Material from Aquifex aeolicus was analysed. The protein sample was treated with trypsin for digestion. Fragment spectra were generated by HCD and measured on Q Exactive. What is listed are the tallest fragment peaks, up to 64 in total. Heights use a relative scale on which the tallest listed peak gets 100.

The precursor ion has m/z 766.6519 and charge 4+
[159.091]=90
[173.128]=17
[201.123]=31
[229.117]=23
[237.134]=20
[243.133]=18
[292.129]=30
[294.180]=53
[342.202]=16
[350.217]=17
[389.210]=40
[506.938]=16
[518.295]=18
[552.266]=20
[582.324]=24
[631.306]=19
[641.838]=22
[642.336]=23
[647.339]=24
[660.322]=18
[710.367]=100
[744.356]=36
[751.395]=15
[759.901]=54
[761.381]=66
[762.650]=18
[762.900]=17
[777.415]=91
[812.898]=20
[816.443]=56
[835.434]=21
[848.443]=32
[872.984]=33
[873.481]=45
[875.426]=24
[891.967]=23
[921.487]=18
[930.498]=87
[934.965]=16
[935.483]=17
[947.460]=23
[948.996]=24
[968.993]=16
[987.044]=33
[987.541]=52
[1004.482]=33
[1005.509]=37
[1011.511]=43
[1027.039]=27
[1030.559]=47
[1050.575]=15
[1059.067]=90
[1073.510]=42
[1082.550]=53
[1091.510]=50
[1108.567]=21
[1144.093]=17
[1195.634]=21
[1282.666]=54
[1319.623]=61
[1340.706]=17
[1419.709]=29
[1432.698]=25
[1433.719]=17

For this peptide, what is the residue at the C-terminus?
That is lysine (K).

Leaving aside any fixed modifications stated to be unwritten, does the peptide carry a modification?
No reportable modification.

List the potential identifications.
1. KFLEENWGSLDIIVHSIAYAPKEEFK [secure, 99%]

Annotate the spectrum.
imm(W) = 159.091, SL-CO internal = 173.128, SL internal = 201.123, LD internal = 229.117, VH internal = 237.134, LE internal = 243.133, y2 = 294.180, LDI internal = 342.202, IVH internal = 350.217, y6²⁺ = 389.210, y13³⁺ = 506.938, b4 = 518.295, y4 = 552.266, y15³⁺ = 582.324, PKEEF internal = 631.306, y11²⁺ = 641.838, y11²⁺ iso1 = 642.336, b5 = 647.339, b11²⁺ = 660.322, y12²⁺ = 710.367, b6-NH3 = 744.356, y13-NH3²⁺ = 751.395, y13²⁺ = 759.901, b6 = 761.381, y6 = 777.415, y14²⁺ = 816.443, y7 = 848.443, y15²⁺ = 872.984, y15²⁺ iso1 = 873.481, y16-H2O²⁺ = 921.487, y16²⁺ = 930.498, b7 = 947.460, y17²⁺ = 987.044, y17²⁺ iso1 = 987.541, b8 = 1004.482, y8 = 1011.511, b18²⁺ = 1027.039, y18²⁺ = 1030.559, y19²⁺ = 1059.067, b9-H2O = 1073.510, y9 = 1082.550, b9 = 1091.510, b19²⁺ = 1108.567, b20²⁺ = 1144.093, y10 = 1195.634, y11 = 1282.666, b11 = 1319.623, b12 = 1432.698